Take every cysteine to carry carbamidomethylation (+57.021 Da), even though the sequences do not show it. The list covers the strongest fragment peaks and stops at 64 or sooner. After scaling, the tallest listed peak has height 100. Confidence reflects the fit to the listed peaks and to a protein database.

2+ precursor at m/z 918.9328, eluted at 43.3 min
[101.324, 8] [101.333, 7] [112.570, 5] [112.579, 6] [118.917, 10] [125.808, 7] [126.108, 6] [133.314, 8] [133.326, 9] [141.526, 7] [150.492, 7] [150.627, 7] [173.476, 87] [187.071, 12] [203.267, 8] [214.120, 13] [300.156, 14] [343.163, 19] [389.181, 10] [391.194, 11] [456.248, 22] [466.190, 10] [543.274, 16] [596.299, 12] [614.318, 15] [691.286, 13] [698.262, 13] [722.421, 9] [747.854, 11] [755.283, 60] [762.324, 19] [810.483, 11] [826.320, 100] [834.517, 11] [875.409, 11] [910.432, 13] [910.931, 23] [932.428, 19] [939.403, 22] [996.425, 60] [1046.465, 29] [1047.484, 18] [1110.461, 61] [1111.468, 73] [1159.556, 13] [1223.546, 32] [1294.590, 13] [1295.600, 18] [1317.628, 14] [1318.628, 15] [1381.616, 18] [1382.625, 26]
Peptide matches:
1. GVGELSALNGIAGCM[+15.9949]SER: high
Modifications: oxidation on M15; Elemental formula: C73H125N23O28S2; Calculated mass: 1835.8506 Da; Precursor error: +0.3 ppm; Share of listed intensity explained: 76%; Bonds covered: 12 of 17; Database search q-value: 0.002; Observed mass: 1835.851 Da; Peptide ends: one end was not made by the enzyme; Order not shown by the fragments: G1-G3, C14-M15, S16-R18
Interpreted peaks: {"int. GE": 187.071, "b3": 214.120, "int. GEL": 300.156, "b4": 343.163, "y3": 391.194, "b5": 456.248, "b6": 543.274, "b7-18": 596.299, "b7": 614.318, "y6-64": 691.286, "y5": 698.262, "y14^2": 747.854, "y6": 755.283, "y7-64": 762.324, "y7": 826.320, "y8-64": 875.409, "parent-17^2": 910.432, "parent-17^2 M+1": 910.931, "y9-64": 932.428, "y8": 939.403, "y9": 996.425, "y10-64": 1046.465, "y10": 1110.461, "y10 M+1": 1111.468, "y11-64": 1159.556, "y11": 1223.546, "y12": 1294.590, "y12 M+1": 1295.600, "y13-64": 1317.628, "y13-64 M+1": 1318.628, "y13": 1381.616, "y13 M+1": 1382.625}

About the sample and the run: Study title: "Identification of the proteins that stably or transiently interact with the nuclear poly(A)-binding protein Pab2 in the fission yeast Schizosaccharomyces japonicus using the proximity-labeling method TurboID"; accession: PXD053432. The specimen is from Schizosaccharomyces japonicus. Sample details: material: vegetative cells; genotype: parental strain (untagged); treatment: no bait (parental control); extract: streptavidin enrichment of biotinylated proteins. The digestion used trypsin. Fragment spectra were generated by HCD and measured on Orbitrap Fusion.